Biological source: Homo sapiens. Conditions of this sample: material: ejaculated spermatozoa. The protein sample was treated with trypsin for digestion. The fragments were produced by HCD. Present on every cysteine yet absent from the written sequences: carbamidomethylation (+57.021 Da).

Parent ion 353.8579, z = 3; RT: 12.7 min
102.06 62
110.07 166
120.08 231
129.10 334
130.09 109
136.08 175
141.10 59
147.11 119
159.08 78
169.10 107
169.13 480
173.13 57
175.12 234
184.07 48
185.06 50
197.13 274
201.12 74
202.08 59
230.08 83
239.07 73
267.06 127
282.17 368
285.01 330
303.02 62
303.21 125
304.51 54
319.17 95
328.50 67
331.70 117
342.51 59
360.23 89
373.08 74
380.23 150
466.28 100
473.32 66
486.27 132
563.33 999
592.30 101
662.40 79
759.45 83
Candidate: NDAPVPYKR
Confidence: almost certain
Modifications: none
Elemental formula: C47H74N14O14
Monoisotopic mass: 1058.5509 Da
Precursor error: +0.9 ppm
From protein: Synaptogyrin-4 (SYNGR4, O95473)
Marked peaks: [(136.08, "imm Y"), (141.10, "internal AP-CO"), (169.10, "internal AP"), (169.13, "internal PV-CO"), (175.12, "y1+"), (197.13, "internal PV"), (202.08, "a2+"), (230.08, "b2+"), (282.17, "y4++"), (303.21, "y2+"), (331.70, "y5++"), (380.23, "y6++"), (466.28, "y3+"), (563.33, "y4+"), (662.40, "y5+"), (759.45, "y6+")]